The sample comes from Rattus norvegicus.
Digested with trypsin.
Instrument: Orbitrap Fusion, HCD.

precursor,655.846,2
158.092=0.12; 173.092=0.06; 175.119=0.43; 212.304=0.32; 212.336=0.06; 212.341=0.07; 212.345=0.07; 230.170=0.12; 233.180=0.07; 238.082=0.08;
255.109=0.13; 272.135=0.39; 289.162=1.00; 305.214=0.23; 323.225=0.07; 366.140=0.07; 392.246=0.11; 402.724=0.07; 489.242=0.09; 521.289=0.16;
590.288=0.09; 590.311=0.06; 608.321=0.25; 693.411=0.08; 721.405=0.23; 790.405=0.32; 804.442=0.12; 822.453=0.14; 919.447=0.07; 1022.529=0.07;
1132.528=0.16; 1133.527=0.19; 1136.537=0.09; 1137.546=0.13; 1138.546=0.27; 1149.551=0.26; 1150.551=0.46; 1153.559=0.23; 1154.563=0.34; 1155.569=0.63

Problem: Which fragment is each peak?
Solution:
  175.119 y1
  289.162 y2
  489.242 y4
  590.288 y5
  790.405 y7
  919.447 y8
  392.246 b1
  521.289 b2
  608.321 b3
  721.405 b4
  822.453 b5
  1022.529 b7
  158.092 y1-NH3
  272.135 y2-NH3
  590.311 b3-H2O
  804.442 b5-H2O
  693.411 a4
  173.092 int(TA)
  305.214 cleaved tag

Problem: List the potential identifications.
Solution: (tmtpro)-SESLTAENR
Confidence in the match: 99%
Next best: none close

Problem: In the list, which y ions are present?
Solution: y1, y2, y4, y5, y7 and y8.

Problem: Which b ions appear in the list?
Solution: b1, b2, b3, b4, b5 and b7.

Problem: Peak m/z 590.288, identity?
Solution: The m/z 590.288 peak is y5, meaning the last 5 residues (TAENR), charge 1+.

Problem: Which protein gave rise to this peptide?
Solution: HECT and RLD domain containing E3 ubiquitin protein ligase family member 1 (Herc1, A0A0G2JTT6), residues 1489 to 1497.